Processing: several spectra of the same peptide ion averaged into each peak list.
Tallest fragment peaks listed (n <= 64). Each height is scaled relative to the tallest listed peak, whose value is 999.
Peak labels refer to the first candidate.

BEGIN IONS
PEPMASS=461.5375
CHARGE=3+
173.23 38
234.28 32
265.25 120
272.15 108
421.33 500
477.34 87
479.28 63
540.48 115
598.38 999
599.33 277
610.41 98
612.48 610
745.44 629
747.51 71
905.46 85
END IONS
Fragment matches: 421.33 (y3-NH3) | 598.38 (y4) | 599.33 (y4 isotope) | 745.44 (y5) | 905.46 (y6)
Call: AHPATC[+57.0215]FC[+57.0215]QYK [high, 90%]
PTMs: carbamidomethylation on C6 and carbamidomethylation on C8 | Theoretical neutral mass: 1381.5907 Da | Intensity explained: 65% | Bonds covered: 3 of 10 | Order not shown by the fragments: A1-T5, C8-K11

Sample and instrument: Sample from Zea mays. Acquired with HCD fragmentation. Fragment tolerance: 0.5 m/z.